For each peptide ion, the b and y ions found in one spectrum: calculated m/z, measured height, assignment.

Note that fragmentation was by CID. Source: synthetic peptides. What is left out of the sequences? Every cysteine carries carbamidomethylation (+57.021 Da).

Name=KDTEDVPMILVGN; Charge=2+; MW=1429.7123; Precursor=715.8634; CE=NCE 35
|mass|rel_int|Annotation|
|:-:|:-:|:-:|
|688.315|1000|b6|
|621.326|985|b11 2+|
|743.412|589|y7|
|571.792|491|b10 2+|
|1029.492|397|b9|
|649.837|354|b12 2+|
|1142.576|278|b10|
|402.235|120|y4|
|515.250|100|b9 2+|
|515.319|100|y5|
|916.408|80|b8|
|957.507|76|y9|
|289.151|53|y3|
|1298.666|50|b12|
|474.219|49|b4|
|589.246|48|b5|
|842.480|47|y8|
|1241.645|32|b11|
|1187.598|25|y11|
|785.368|16|b7|
|646.359|13|y6|
|244.129|12|b2|
|1086.550|11|y10|
|345.177|9|b3|
|1302.625|8|y12|
|393.187|4|b7 2+|
END

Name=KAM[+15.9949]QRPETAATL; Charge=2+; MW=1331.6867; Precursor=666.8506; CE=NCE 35
|mass|rel_int|Annotation|
|:-:|:-:|:-:|
|601.303|1000|b11 2+|
|550.779|454|b10 2+|
|515.261|190|b9 2+|
|1204.599|159|y11|
|631.334|114|b5|
|1100.552|111|b10|
|857.430|101|b7|
|702.367|96|y7|
|1133.562|80|y10|
|986.527|76|y9|
|858.468|75|y8|
|1029.515|63|b9|
|233.150|60|y2|
|567.285|56|y10 2+|
|602.803|49|y11 2+|
|476.271|36|y5|
|479.742|31|b8 2+|
|958.477|31|b8|
|429.219|27|b7 2+|
|347.175|15|b3|
|475.233|12|b4|
|304.187|8|y3|
|605.314|8|y6|
|200.139|5|b2|
|364.697|5|b6 2+|
|728.387|4|b6|
|1201.599|4|b11|
|375.224|2|y4|
END

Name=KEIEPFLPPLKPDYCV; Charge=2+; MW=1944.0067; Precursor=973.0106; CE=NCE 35
|mass|rel_int|Annotation|
|:-:|:-:|:-:|
|1088.544|1000|y9|
|857.477|674|b7|
|1445.750|238|y12|
|1292.761|205|b11|
|653.260|186|y5|
|914.471|117|b15 2+|
|752.924|97|b13 2+|
|1504.841|97|b13|
|1164.666|90|b10|
|781.355|86|y6|
|500.271|73|b4|
|441.180|56|y3|
|1201.629|48|y10|
|954.529|47|b8|
|834.456|45|b14 2+|
|991.492|44|y8|
|744.393|42|b6|
|371.229|25|b3|
|1574.792|21|y13|
|597.324|20|b5|
|894.439|17|y7|
|1687.876|16|y14|
|601.318|15|y10 2+|
|908.963|14|y15 2+|
|1348.697|14|y11|
|723.378|11|y12 2+|
|1667.904|9|b14|
|844.442|9|y14 2+|
|787.900|6|y13 2+|
|1816.919|6|y15|
|1051.582|5|b9|
|695.411|5|b12 2+|
|544.776|5|y9 2+|
|278.117|4|y2|
|556.207|3|y4|
|1389.814|2|b12|
|526.295|2|b9 2+|
|496.250|1|y8 2+|
|477.768|1|b8 2+|
|1827.935|1|b15|
END

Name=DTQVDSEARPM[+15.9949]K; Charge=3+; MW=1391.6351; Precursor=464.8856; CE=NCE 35
|mass|rel_int|Annotation|
|:-:|:-:|:-:|
|588.788|1000|y10 2+|
|524.758|926|y9 2+|
|444.209|361|b4|
|475.224|261|y8 2+|
|417.711|121|y7 2+|
|217.082|103|b2|
|309.673|92|y5 2+|
|623.772|90|b11 2+|
|547.302|63|y4|
|345.140|41|b3|
|559.236|39|b5|
|639.311|30|y11 2+|
|374.195|25|y6 2+|
|391.201|22|y3|
|501.728|21|b9 2+|
|646.268|19|b6|
|147.113|19|y1|
|618.339|18|y5|
|274.155|7|y4 2+|
|294.148|5|y2|
|747.382|4|y6|
|775.310|4|b7|
|834.414|3|y7|
|1002.449|2|b9|
|949.441|1|y8|
|196.104|1|y3 2+|
END

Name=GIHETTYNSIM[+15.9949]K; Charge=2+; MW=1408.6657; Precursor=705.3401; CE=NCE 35
|mass|rel_int|Annotation|
|:-:|:-:|:-:|
|620.287|1000|y10 2+|
|973.466|344|y8|
|1102.509|258|y9|
|632.287|247|b11 2+|
|872.418|200|y7|
|437.214|162|b4|
|1263.567|151|b11|
|676.829|126|y11 2+|
|771.371|114|y6|
|538.262|106|b5|
|494.264|97|y4|
|608.307|96|y5|
|639.310|83|b6|
|1116.532|81|b10|
|1003.448|78|b9|
|308.172|75|b3|
|802.373|63|b7|
|294.148|36|y2|
|916.416|35|b8|
|458.712|20|b8 2+|
|401.690|13|b7 2+|
|407.232|9|y3|
END

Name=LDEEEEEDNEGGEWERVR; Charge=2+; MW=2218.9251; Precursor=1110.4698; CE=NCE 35
|mass|rel_int|Annotation|
|:-:|:-:|:-:|
|996.414|1000|y16 2+|
|1231.581|434|y10|
|616.246|395|b5|
|616.294|395|y10 2+|
|988.496|226|y8|
|931.893|147|y15 2+|
|867.372|123|y14 2+|
|989.358|119|b8|
|802.850|113|y13 2+|
|745.289|110|b6|
|745.410|110|y5|
|738.329|102|y12 2+|
|673.808|73|y11 2+|
|1232.444|60|b10|
|430.288|41|y3|
|874.331|37|b7|
|874.453|37|y6|
|1346.487|37|b12|
|1346.608|37|y11|
|1946.752|31|b16|
|1053.928|29|y17 2+|
|1475.529|24|b13|
|1475.651|24|y12|
|1790.651|13|b15|
|1117.538|12|y9|
|487.203|10|b4|
|559.273|9|y9 2+|
|559.331|9|y4|
|1023.414|6|b17 2+|
|358.161|4|b3|
|1289.465|4|b11|
|973.880|4|b16 2+|
|1604.694|2|y13|
|1103.401|2|b9|
|1661.609|2|b14|
|931.474|1|y7|
END

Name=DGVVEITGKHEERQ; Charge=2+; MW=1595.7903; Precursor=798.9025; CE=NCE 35
|mass|rel_int|Annotation|
|:-:|:-:|:-:|
|741.389|1000|y13 2+|
|698.322|722|y5|
|725.868|449|b13 2+|
|663.344|315|y11 2+|
|432.220|211|y3|
|561.263|186|y4|
|613.319|171|b6|
|613.810|171|y10 2+|
|500.235|156|b5|
|714.367|95|b7|
|549.289|95|y9 2+|
|272.124|92|b3|
|712.878|72|y12 2+|
|303.178|71|y2|
|771.388|50|b8|
|371.193|49|b4|
|492.746|40|y8 2+|
|583.296|22|b11 2+|
|442.223|18|y7 2+|
|647.817|17|b12 2+|
|450.245|10|b9 2+|
|518.775|3|b10 2+|
END

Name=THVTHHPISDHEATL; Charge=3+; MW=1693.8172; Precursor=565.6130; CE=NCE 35
|mass|rel_int|Annotation|
|:-:|:-:|:-:|
|731.845|1000|b13 2+|
|728.863|918|y13 2+|
|491.746|517|y9 2+|
|713.348|386|b6|
|631.805|355|b11 2+|
|357.178|292|b6 2+|
|696.326|284|b12 2+|
|679.328|267|y12 2+|
|239.114|264|b2|
|982.484|240|y9|
|338.182|158|b3|
|233.150|147|y2|
|782.369|139|b14 2+|
|343.161|131|y6 2+|
|576.289|122|b5|
|772.347|93|y7|
|462.246|82|b8 2+|
|685.315|68|y6|
|628.805|46|y11 2+|
|1125.544|32|b10|
|885.431|30|y8|
|433.229|29|y4|
|439.230|28|b4|
|560.275|25|y10 2+|
|304.187|23|y3|
|505.762|22|b9 2+|
|570.288|16|y5|
|797.392|12|y14 2+|
|405.704|10|b7 2+|
|923.485|10|b8|
|1119.543|9|y10|
|443.219|4|y8 2+|
|1010.517|3|b9|
|1256.602|2|y11|
|810.401|1|b7|
|220.119|1|b4 2+|
|563.275|1|b10 2+|
END

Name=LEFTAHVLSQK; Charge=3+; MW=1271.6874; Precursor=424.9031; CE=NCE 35
|mass|rel_int|Annotation|
|:-:|:-:|:-:|
|243.134|1000|b2|
|442.253|245|y8 2+|
|391.730|164|y7 2+|
|574.356|112|y5|
|475.287|108|y4|
|350.177|93|b6 2+|
|356.211|72|y6 2+|
|362.203|56|y3|
|399.711|52|b7 2+|
|390.202|47|b3|
|782.452|42|y7|
|711.415|37|y6|
|699.346|20|b6|
|491.250|14|b4|
|798.414|12|b7|
|147.113|11|y1|
|563.798|8|b10 2+|
|456.253|8|b8 2+|
|883.500|8|y8|
|287.682|6|y5 2+|
|275.171|6|y2|
|911.499|3|b8|
|181.605|3|y3 2+|
|998.531|2|b9|
|138.089|1|y2 2+|
|238.147|1|y4 2+|
END